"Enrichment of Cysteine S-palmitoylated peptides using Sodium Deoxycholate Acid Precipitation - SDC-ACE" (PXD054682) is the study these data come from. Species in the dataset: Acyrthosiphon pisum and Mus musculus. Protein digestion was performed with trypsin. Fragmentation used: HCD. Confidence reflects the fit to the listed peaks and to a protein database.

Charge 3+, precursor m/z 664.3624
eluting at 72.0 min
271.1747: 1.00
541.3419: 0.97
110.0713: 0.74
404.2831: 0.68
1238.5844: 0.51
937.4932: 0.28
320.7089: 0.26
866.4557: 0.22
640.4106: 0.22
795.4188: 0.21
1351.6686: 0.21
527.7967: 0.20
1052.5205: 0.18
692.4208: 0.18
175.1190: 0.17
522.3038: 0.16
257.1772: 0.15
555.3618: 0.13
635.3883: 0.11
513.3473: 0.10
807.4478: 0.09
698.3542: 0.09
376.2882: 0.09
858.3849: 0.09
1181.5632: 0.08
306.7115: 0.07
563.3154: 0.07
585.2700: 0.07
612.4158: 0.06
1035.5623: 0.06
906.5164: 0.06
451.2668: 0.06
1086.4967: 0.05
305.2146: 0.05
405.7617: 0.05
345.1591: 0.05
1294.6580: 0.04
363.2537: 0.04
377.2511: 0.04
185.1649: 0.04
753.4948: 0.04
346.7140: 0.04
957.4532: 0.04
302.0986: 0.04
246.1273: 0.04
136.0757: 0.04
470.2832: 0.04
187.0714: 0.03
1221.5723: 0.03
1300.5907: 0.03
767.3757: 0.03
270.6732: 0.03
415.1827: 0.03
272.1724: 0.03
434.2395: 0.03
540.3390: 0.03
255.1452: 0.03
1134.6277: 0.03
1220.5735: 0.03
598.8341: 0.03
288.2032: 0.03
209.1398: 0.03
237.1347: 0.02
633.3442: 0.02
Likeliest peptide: [+304.2071]-VHVIGEDAAC[+57.0215]IAYIR
Match confidence: 99%
Elemental formula: C82[13C]7H144N22[15N]2O25S | Calculated monoisotopic mass: 1990.0631 Da | Mass error: +1.2 ppm | Intensity explained: 82% | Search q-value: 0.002 | Precursor neutral mass: 1990.065 Da | Cleavage: one end was not made by the enzyme
What each peak is:
271.1747: 1.00 (b2++)
541.3419: 0.97 (b2+)
110.0713: 0.74 (H immonium)
404.2831: 0.68 (b1+)
1238.5844: 0.51 (y11+)
937.4932: 0.28 (y8+)
320.7089: 0.26 (b3++)
866.4557: 0.22 (y7+)
640.4106: 0.22 (b3+)
795.4188: 0.21 (y6+)
1351.6686: 0.21 (y12+)
527.7967: 0.20 (b7++)
1052.5205: 0.18 (y9+)
692.4208: 0.18 (?)
175.1190: 0.17 (y1+)
522.3038: 0.16 (y4+)
257.1772: 0.15 (?)
555.3618: 0.13 (?)
635.3883: 0.11 (y5+)
513.3473: 0.10 (a2+)
807.4478: 0.09 (?)
698.3542: 0.09 (?)
376.2882: 0.09 (a1+)
858.3849: 0.09 (?)
1181.5632: 0.08 (y10+)
306.7115: 0.07 (?)
563.3154: 0.07 (b8++)
585.2700: 0.07 (?)
612.4158: 0.06 (a3+)
1035.5623: 0.06 (?)
906.5164: 0.06 (?)
451.2668: 0.06 (y3+)
1086.4967: 0.05 (?)
305.2146: 0.05 (whole tag)
405.7617: 0.05 (b5++)
345.1591: 0.05 (internal AC[+57.0215]I)
1294.6580: 0.04 (?)
363.2537: 0.04 (?)
377.2511: 0.04 (b4++)
185.1649: 0.04 (?)
753.4948: 0.04 (b4+)
346.7140: 0.04 (?)
957.4532: 0.04 (?)
302.0986: 0.04 (internal GED)
246.1273: 0.04 (?)
136.0757: 0.04 (Y immonium)
470.2832: 0.04 (b6++)
187.0714: 0.03 (internal GE)
1221.5723: 0.03 (y11-H2O+ iso1)
1300.5907: 0.03 (?)
767.3757: 0.03 (?)
270.6732: 0.03 (?)
415.1827: 0.03 (internal IGED)
272.1724: 0.03 (?)
434.2395: 0.03 (y3-NH3+)
540.3390: 0.03 (?)
255.1452: 0.03 (?)
1134.6277: 0.03 (?)
1220.5735: 0.03 (y11-H2O+)
598.8341: 0.03 (b9++)
288.2032: 0.03 (y2+)
209.1398: 0.03 (internal HV-CO)
237.1347: 0.02 (internal HV)
633.3442: 0.02 (?)